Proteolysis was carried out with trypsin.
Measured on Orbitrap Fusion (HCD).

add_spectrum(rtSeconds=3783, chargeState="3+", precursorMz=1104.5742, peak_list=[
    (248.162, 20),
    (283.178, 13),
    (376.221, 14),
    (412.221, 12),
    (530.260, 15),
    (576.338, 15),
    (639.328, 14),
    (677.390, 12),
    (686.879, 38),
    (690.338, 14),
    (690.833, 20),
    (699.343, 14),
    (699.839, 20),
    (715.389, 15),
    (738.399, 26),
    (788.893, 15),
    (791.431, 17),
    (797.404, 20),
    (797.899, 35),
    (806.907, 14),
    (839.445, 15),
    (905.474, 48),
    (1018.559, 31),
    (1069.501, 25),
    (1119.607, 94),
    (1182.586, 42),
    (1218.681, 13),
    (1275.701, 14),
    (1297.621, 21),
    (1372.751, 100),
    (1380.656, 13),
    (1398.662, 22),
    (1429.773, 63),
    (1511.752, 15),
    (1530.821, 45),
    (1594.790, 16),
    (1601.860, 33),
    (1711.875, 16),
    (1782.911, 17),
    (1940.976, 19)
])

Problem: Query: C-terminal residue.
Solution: Lysine, K.

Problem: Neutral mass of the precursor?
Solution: 3310.701 Da, where the mass equals 3 times (m/z − 1.00728).

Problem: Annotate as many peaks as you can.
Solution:
y2 248.162
y3 376.221
y5 576.338
y6 677.390
y7 791.431
y8 905.474
y9 1018.559
y10 1119.607
y11 1218.681
y12 1275.701
y13 1372.751
y13++ 686.879
y14 1429.773
y14++ 715.389
y15 1530.821
y16 1601.860
b6 639.328
b7 738.399
b8 839.445
b10 1069.501
b11 1182.586
b13++ 699.343
b13-NH3 1380.656
b13-H2O++ 690.338
b13-NH3++ 690.833
b15-NH3 1594.790
b15-H2O++ 797.404
b15-NH3++ 797.899
b13++ isotope 699.839

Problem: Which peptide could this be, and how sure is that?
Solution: YGAPLHVTDDLNTLTVATGPGVTINNTSLQTK
ID confidence: very high, 99%

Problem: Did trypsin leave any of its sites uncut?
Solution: Zero missed sites.